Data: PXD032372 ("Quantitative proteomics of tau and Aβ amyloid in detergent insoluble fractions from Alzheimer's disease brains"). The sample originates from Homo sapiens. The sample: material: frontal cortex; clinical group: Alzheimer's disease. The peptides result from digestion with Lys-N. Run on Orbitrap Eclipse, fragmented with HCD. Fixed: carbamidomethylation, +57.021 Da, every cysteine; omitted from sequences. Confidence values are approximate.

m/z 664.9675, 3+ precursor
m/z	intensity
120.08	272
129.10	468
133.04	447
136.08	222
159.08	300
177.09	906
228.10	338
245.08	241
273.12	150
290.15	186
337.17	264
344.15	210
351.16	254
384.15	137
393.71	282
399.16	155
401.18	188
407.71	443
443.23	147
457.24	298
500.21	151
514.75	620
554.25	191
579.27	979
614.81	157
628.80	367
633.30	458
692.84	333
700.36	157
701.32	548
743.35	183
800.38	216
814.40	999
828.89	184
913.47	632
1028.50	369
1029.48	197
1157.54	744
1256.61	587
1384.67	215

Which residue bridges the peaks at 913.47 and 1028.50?
The spacing of 115.03 matches aspartate (D), whose residue mass is 115.03.

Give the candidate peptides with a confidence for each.
KHGCAFLVDEVQTGGGCTG (secure)

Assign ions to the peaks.
120.08 imm F, 133.04 imm C(cam), 159.08 y2-H2O, 177.09 y2, 245.08 internal DE, 273.12 internal TGGG, 344.15 internal VDE, 351.16 b6 2+, 407.71 b7 2+, 457.24 b8 2+, 514.75 b9 2+, 554.25 b5, 579.27 b10 2+, 628.80 b11 2+, 692.84 b12 2+, 701.32 b6, 743.35 b13 2+, 800.38 b15 2+, 814.40 b7, 828.89 b16 2+, 913.47 b8, 1028.50 b9, 1157.54 b10, 1256.61 b11, 1384.67 b12

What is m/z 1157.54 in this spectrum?
The peak at m/z 1157.54 comes from b10, that is, the first 10 residues (KHGCAFLVDE), charge 1+.

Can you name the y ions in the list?
y2.

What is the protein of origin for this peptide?
4-aminobutyrate aminotransferase, mitochondrial (ABAT, P80404), residues 318 to 336.